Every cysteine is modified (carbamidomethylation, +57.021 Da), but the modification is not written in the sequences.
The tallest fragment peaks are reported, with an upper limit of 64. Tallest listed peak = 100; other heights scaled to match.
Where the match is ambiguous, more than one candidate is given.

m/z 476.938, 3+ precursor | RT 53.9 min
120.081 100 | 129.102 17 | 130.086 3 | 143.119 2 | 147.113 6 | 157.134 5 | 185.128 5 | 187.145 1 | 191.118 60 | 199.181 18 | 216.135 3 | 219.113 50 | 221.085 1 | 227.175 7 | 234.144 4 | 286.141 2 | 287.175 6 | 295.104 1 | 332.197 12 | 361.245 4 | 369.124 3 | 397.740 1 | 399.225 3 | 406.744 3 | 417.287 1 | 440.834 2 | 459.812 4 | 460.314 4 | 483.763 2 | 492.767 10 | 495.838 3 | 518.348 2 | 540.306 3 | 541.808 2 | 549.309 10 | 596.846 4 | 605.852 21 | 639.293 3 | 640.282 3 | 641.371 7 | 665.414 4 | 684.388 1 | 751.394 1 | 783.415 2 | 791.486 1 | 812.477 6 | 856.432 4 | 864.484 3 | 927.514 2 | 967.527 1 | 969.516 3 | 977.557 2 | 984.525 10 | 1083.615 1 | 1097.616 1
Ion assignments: y1 (147.11); y2 (234.14); y4 (518.35); y5 (665.41); y6 (812.48); y6 2+ (406.74); y7 (927.51); y8 (984.53); y8 2+ (492.77); y9 (1097.62); y9 2+ (549.31); y10 2+ (605.85); y11 2+ (641.37); b2 (219.11); b3 (332.20); y1-H2O (129.10); y1-NH3 (130.09); y2-H2O (216.14); y6-H2O 2+ (397.74); y8-H2O 2+ (483.76); y9-H2O 2+ (540.31); y10-H2O 2+ (596.85); a2 (191.12); internal AL-CO (157.13); internal AL (185.13); internal LL-CO (199.18); internal LL (227.18); internal LGD (286.14); internal LLGD (399.23); F immonium (120.08)
Top hit: FALLGDFFRKSK, 99%
Monoisotopic mass: 1427.7925 Da; Share of listed intensity explained: 87%; Backbone bonds with an ion: 10 of 11; Protein match: Cathelicidin antimicrobial peptide (CAMP, P49913); Position in protein: 132-143; Observed mass: 1427.792 Da

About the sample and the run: Sample organism: Homo sapiens. Proteolysis was carried out with trypsin. Precursors were fragmented using HCD.